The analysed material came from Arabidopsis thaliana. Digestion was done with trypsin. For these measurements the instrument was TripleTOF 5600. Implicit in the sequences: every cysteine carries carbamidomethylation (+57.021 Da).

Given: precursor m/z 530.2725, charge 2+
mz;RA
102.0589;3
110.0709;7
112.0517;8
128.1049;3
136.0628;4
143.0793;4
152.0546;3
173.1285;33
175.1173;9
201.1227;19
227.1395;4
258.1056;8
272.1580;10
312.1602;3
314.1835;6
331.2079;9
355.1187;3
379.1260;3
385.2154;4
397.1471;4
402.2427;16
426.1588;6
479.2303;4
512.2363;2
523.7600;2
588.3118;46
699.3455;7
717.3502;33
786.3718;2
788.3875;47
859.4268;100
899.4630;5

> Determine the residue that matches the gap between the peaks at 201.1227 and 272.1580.
The spacing of 71.0353 matches alanine (A), whose residue mass is 71.0371.

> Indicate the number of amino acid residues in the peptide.
Its length is 11 residues.

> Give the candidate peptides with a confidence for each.
SLAAEGEAGVR
Confidence: confident

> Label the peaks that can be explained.
859.4268 y9; 788.3875 y8; 588.3118 y6; 717.3502 y7; 173.1285 a2; 201.1227 b2; 402.2427 y4; 272.1580 b3; 331.2079 y3; 175.1173 y1; 258.1056 internal AEG; 699.3455 y7-H2O; 314.1835 y3-NH3; 143.0793 internal AA; 385.2154 y4-NH3; 786.3718 b9

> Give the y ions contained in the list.
y1, y3, y4, y6, y7, y8 and y9.